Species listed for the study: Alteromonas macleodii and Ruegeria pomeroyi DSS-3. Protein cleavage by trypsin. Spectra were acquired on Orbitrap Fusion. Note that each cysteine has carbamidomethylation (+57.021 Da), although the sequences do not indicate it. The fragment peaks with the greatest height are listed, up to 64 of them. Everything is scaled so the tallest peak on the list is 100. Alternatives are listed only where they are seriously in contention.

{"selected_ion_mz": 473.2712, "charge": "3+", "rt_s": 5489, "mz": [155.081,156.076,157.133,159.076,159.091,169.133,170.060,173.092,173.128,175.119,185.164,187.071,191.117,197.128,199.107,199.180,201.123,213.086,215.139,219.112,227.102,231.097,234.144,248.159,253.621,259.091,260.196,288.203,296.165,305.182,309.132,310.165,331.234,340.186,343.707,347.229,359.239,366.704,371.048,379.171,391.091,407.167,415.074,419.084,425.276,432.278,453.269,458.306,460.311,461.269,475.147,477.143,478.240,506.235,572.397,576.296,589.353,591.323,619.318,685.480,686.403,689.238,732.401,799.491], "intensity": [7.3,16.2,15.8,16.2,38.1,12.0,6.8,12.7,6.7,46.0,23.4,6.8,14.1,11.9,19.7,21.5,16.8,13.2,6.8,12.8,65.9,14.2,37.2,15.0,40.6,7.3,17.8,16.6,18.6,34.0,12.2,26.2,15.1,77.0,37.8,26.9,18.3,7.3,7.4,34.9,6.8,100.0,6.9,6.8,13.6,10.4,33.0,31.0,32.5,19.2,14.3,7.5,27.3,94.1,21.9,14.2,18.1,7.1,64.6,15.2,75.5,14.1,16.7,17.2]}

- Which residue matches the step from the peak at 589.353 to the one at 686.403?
  The gap amounts to 97.050; the matching residue is proline (P) at residue mass 97.053.

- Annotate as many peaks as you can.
  - y(2), 234.14
- y(3), 347.23
- y(4), 460.31
- y(5), 589.35
- y(6), 686.40
- y(6)++, 343.71
- y(7), 799.49
- b(2), 155.08
- b(4), 407.17
- b(5), 506.24
- b(5)++, 253.62
- b(6), 619.32
- b(6)++, 310.17
- b(7), 732.40
- b(7)++, 366.70
- a(4), 379.17
- a(5), 478.24
- a(6), 591.32
- internal LPE, 340.19
- internal LLPE, 453.27

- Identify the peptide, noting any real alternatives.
  PGDHVLLPEIISK
Confidence: 0.99